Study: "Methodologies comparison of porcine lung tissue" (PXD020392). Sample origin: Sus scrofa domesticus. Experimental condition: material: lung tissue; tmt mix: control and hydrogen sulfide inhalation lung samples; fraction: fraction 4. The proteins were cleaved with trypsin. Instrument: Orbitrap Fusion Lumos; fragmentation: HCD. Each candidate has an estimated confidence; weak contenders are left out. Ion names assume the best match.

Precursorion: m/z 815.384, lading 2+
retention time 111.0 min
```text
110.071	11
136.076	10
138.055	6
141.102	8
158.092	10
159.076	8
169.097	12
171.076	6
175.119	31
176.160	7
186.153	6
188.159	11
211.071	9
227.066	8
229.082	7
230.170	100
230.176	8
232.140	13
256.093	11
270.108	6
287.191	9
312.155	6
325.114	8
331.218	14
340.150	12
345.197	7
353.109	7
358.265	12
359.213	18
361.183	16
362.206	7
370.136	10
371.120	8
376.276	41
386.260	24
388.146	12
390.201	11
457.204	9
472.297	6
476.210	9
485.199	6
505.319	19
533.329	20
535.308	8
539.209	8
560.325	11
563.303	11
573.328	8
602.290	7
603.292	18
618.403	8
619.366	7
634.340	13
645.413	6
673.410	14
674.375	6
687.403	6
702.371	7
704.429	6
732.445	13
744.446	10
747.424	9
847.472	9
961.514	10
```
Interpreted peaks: y1 = 175.12 | y2 = 232.14 | y3 = 361.18 | y4 = 476.21 | b1 = 359.21 | b3 = 563.30 | b4 = 634.34 | b5 = 747.42 | y1-17 = 158.09 | a1 = 331.22 | a3 = 535.31 | Imm-Y = 136.08 | tag ion = 230.17
Candidates:
1. [+229.1629]-EGFALYEDDEGR (0.99)
Theoretical neutral mass: 1628.7521 Da; Explained intensity: 34%; Cleavages seen: 8 of 11; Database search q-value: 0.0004; Order not shown by the fragments: G2-F3, Y6-D8